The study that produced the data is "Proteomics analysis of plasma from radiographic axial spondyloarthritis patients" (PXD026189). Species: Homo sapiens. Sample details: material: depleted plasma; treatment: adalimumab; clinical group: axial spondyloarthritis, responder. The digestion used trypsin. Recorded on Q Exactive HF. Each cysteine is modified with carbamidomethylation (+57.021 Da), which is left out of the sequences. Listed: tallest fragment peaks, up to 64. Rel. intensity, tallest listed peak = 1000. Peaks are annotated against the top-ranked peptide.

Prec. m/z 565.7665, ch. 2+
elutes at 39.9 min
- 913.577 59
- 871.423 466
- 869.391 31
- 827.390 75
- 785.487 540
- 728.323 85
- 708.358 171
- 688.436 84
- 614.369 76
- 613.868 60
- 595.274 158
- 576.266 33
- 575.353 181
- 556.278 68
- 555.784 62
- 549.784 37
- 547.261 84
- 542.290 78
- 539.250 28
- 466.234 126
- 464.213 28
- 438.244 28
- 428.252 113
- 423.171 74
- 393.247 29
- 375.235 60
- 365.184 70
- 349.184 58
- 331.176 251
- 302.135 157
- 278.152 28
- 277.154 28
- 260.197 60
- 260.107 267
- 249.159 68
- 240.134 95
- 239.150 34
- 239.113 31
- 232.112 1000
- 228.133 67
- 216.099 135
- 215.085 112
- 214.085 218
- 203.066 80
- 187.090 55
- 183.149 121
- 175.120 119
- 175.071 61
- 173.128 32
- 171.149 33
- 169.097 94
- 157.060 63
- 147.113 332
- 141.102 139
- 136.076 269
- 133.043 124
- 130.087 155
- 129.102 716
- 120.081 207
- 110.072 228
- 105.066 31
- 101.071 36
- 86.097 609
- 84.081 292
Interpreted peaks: 147.113 -> y1, 278.152 -> y2, 365.184 -> y3, 466.234 -> y4, 595.274 -> y5, 708.358 -> y6, 871.423 -> y7, 260.107 -> b2, 423.171 -> b3, 129.102 -> y1-H2O, 130.087 -> y1-NH3, 133.043 -> a1, 232.112 -> a2, 249.159 -> internal YL-CO, 277.154 -> internal YL, 84.081 -> imm(K-NH3), 86.097 -> imm(L/I), 136.076 -> imm(Y)
Candidates, best first: {"CVYLQ[Deamidated]TSMK": "99%"}
Elemental formula: C48H79N11O16S2
From protein: Pregnancy zone protein (PZP, P20742)
Organism: Homo sapiens
Neutral mass: 1129.518 Da
Stretches of unproven order: C1-V2